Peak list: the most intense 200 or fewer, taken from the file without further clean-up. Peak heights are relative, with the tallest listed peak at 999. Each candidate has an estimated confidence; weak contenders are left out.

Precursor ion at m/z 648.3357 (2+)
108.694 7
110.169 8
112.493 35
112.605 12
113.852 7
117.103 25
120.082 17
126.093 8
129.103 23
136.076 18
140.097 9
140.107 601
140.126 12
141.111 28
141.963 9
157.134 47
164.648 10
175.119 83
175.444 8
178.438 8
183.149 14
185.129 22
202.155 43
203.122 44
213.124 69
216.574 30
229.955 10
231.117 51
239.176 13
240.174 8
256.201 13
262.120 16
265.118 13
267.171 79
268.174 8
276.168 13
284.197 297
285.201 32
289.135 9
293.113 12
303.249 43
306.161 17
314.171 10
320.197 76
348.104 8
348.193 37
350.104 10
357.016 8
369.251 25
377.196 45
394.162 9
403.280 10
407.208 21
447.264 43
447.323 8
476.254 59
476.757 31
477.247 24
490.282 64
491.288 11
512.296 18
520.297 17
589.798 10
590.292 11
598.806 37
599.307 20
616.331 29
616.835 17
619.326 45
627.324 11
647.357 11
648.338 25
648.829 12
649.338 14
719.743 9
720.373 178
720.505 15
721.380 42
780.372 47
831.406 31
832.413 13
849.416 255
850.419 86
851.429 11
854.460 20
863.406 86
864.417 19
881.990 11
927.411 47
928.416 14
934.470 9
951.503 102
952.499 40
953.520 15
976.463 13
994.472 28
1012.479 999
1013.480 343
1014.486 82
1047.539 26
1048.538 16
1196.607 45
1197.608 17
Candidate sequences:
#1 VK(prop)YETELAMR (prob. 90%)
Formula: C57H94N14O18S; Theoretical neutral mass: 1294.6591 Da; Precursor mass error: -1.8 ppm; Bonds covered: 9 of 9; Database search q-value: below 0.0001; Protein: Keratin, type I cytoskeletal 18 (KRT18, P05783); Location: 166-175; Taxon: Homo sapiens; Measured neutral mass: 1294.657 Da
Identified fragments: Imm-Y 136.08; internal-LA-CO 157.13; y(1)+ 175.12; internal-LA 185.13; a(2)+ 256.20; internal-YE-CO 265.12; b(2)-NH3+ 267.17; b(2)-NH3+ isotope 268.17; b(2)+ 284.20; b(2)+ isotope 285.20; y(2)-NH3+ 289.14; internal-YE 293.11; y(2)+ 306.16; internal-ELA 314.17; internal-K(prop)Y-CO 320.20; internal-K(prop)Y 348.19; y(3)+ 377.20; internal-YET 394.16; b(3)+ 447.26; y(4)+ 490.28; y(4)+ isotope 491.29; y(9)-H2O++ 589.80; y(9)-NH3++ 590.29; y(9)++ 598.81; y(9)++ isotope 599.31; y(5)+ 619.33; parent++ 648.34; y(6)+ 720.37; y(6)+ isotope 721.38; y(7)-H2O+ 831.41; y(7)-H2O+ isotope 832.41; y(7)+ 849.42; y(7)+ isotope 850.42; y(7)+ 2nd isotope 851.43; y(8)-H2O+ 994.47; y(8)+ 1012.48; y(8)+ isotope 1013.48; y(8)+ 2nd isotope 1014.49; y(9)+ 1196.61; y(9)+ isotope 1197.61

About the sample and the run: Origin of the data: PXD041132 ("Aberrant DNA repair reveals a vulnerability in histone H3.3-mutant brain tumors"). Sample organism: Homo sapiens. Total extracts run on SDS-PAGE; histone and SNAP-H3.3 bands excised, propionylated, trypsin digested, C8 StageTip cleaned; C18 nanoLC 50-min gradient, Q Exactive HF DDA top10. Recorded for this sample: strain: U2OS; material: cells (histone gel bands from total extract). Peptides were produced with trypsin as the protease. Setup: Q Exactive HF, HCD.